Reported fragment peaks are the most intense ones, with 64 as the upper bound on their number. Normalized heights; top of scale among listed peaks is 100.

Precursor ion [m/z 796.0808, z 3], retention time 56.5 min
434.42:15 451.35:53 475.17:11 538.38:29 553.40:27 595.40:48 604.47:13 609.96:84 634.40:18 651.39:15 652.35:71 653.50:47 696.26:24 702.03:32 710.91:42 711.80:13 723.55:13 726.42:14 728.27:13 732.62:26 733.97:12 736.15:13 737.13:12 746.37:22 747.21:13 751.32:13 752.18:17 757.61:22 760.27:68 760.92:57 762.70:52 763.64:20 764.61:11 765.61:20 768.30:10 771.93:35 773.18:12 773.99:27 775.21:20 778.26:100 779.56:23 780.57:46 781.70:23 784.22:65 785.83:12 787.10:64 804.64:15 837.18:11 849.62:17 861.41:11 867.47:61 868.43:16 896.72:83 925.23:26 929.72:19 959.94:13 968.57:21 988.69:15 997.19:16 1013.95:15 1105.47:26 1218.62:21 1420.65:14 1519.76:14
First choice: [+304.2071]-AVEQEDELSDVSQGGSK[+304.2071] 99%
Modifications: a TMTpro tag on the N-terminus and a TMTpro tag on K17
Molecular formula: C87[13C]14H166N22[15N]4O39
Precursor error: +2.1 ppm
Bonds covered: 13 of 16
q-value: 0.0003
From protein: C-Jun-amino-terminal kinase-interacting protein 4 (SPAG9, O60271)
Position in protein: 257-273
Peak assignments:
mz,ion
609.96,b8++
896.72,b14++
652.35,y4
760.27,b11++
867.47,y6
451.35,y1
595.40,y3
780.57,y5
710.91,b10++
702.03,b10-H2O++
538.38,y2
925.23,b15++
1105.47,b7
732.62,b4
781.70,y5 isotope
1218.62,b8
968.57,b16++
634.40,y4-H2O
868.43,y6 isotope
997.19,y16-H2O++
434.42,y6++ or y1-NH3
1519.76,b11
1420.65,b10
604.47,b3
861.41,b5
475.17,b2

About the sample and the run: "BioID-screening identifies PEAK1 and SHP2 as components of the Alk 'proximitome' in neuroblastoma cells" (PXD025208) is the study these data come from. The material is from Homo sapiens. Recorded for this sample: strain: neuroblastoma cell line expressing inducible ALK-BirA*; material: cells; extract: streptavidin pull-down of biotinylated proteins. Protease for the digest: trypsin. The instrument was Orbitrap Fusion Lumos, and the fragmentation method was CID. Fragment m/z values are accurate only to about 0.5.